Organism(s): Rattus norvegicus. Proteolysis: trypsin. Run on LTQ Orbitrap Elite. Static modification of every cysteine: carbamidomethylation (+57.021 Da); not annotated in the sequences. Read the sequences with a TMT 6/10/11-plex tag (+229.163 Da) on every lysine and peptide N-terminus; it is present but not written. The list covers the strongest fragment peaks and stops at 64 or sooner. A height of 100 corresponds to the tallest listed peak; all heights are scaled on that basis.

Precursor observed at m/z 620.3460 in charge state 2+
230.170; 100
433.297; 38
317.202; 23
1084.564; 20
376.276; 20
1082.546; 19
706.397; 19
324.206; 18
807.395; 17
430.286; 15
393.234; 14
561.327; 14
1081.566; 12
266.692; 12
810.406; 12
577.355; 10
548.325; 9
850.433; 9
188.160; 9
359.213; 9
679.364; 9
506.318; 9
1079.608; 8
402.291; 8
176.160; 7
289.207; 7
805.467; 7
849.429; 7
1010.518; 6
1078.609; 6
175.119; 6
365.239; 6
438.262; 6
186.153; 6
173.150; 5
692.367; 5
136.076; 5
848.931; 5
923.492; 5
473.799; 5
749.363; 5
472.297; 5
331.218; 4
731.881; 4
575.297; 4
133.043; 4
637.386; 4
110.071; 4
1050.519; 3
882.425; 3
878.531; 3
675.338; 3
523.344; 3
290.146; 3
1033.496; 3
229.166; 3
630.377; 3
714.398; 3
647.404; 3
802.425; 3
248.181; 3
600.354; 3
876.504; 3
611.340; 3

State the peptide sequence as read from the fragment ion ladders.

Precursor: m/z 620.3460; charge: 2+; neutral mass: 1238.677 Da.

The y ions, taken from the C-terminus, build up from water plus a proton (19.018):
y1 376.276: +357.258 = K(+229.16)
y2 433.297: +57.021 = G
y3 548.325: +115.028 = D
y4 679.364: +131.039 = M
y5 810.406: +131.042 = M
y6 923.492: +113.086 = L/I
From the final y ion to the full peptide (MH+): 316.19 = S with the terminal +229.16

From the N-terminus, the b series, with one proton (1.007) as its origin:
b1 317.202: +316.195 = S with the terminal +229.16
b2 430.286: +113.084 = L/I
b3 561.327: +131.041 = M
b4 692.367: +131.040 = M
b5 807.395: +115.028 = D
Between the last b ion and the whole peptide (MH+ - H2O): 414.28 = tentatively G + K(+229.16), order unknown

Matched peptide: SIMMDGK. Calculated mass: 1238.677 Da. The masses do not tell L from I, so that choice is not read from the ladders.

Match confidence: very high, 99%
Identified fragments: 230.170 -> tag ion | 289.207 -> a1 | 317.202 -> b1 | 376.276 -> y1 | 402.291 -> a2 | 430.286 -> b2 | 433.297 -> y2 | 548.325 -> y3 | 561.327 -> b3 | 611.340 -> prec-H2O^2 | 679.364 -> y4 | 692.367 -> b4 | 807.395 -> b5 | 810.406 -> y5 | 923.492 -> y6